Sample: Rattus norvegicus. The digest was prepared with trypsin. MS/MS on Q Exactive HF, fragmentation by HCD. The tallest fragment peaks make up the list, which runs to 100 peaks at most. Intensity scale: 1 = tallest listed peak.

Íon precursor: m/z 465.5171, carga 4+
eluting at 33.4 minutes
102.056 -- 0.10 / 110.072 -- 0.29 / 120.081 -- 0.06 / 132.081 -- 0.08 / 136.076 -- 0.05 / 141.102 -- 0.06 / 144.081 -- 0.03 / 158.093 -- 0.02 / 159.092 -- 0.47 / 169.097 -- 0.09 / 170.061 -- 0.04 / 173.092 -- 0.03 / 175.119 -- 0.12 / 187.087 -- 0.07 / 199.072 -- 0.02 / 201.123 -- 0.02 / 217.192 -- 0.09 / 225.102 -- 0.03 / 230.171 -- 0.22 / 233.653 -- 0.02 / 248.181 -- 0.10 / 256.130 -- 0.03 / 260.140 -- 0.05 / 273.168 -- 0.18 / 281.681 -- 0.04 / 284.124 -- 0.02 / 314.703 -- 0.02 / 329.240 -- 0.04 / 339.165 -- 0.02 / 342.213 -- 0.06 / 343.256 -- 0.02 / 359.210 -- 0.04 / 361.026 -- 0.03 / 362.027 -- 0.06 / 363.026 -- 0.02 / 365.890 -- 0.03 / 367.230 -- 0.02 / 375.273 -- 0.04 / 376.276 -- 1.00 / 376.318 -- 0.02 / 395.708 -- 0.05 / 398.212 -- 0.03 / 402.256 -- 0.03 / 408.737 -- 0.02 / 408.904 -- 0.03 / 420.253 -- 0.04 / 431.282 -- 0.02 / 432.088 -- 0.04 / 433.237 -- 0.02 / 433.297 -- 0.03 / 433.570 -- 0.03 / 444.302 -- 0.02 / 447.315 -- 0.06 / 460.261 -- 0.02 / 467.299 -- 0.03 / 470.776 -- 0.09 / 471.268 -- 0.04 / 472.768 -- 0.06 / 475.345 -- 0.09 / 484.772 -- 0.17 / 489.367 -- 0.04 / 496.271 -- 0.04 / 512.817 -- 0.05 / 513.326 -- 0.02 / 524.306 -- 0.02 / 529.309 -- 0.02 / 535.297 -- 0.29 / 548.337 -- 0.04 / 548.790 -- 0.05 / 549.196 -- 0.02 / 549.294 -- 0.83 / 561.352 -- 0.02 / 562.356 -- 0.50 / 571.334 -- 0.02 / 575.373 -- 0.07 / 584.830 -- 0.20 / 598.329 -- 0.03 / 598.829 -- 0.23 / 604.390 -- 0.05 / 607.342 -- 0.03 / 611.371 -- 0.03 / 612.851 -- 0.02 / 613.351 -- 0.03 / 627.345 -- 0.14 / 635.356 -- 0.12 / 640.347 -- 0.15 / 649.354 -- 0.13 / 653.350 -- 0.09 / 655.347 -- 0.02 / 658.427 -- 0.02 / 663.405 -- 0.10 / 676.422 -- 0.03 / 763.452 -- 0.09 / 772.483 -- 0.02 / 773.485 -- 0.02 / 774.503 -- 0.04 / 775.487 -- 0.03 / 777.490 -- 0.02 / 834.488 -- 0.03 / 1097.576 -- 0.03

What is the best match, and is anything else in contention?
(+229.16)-ELRPNEEVTWK(+229.16) (99%)

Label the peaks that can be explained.
y1: 376.276
y2: 562.356
y2++: 281.681
y3: 663.405
b1: 359.210
b3++: 314.703
b5++: 420.253
b6++: 484.772
b7: 1097.576
b7++: 549.294
b8++: 598.829
b9++: 649.354
y2-NH3++: 273.168
b3-NH3: 611.371
b9-H2O++: 640.347
a2: 444.302
int VT: 201.123
immonium E: 102.056
immonium W: 159.092
cleaved tag: 230.171